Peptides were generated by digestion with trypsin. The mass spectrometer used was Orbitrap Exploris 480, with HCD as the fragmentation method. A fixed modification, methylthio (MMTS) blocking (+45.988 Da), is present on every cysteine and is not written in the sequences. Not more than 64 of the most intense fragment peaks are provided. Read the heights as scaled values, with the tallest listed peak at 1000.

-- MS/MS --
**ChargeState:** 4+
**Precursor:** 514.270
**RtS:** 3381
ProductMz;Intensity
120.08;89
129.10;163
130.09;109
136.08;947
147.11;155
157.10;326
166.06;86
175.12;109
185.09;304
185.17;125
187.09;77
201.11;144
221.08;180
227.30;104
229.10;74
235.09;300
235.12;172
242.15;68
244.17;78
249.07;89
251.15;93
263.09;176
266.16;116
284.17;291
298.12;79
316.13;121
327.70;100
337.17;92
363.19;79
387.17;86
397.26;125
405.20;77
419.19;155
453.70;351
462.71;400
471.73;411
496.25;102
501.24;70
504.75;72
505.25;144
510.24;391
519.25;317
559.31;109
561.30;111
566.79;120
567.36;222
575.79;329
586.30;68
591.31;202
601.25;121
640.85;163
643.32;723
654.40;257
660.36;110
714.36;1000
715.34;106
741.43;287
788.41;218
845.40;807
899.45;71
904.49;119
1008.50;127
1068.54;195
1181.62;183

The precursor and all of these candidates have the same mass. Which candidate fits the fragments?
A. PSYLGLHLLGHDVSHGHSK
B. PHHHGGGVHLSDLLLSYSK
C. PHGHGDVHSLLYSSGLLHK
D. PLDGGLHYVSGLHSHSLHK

PHGHGDVHSLLYSSGLLHK, labeled C.

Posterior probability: 99%
Explained peaks: y_1 at 147.11, y_2 at 284.17, y_3 at 397.26, y_5 at 567.36, y_6 at 654.40, y_6(2+) at 327.70, y_7 at 741.43, y_8 at 904.49, b_2 at 235.12, b_6 at 601.25, b_8(2+) at 419.19, b_9(2+) at 462.71, b_10(2+) at 519.25, b_11(2+) at 575.79, y_1-H2O at 129.10, y_1-NH3 at 130.09, y_2-H2O at 266.16, b_9-H2O(2+) at 453.70, b_10-H2O(2+) at 510.24, b_11-H2O(2+) at 566.79, immonium Y at 136.08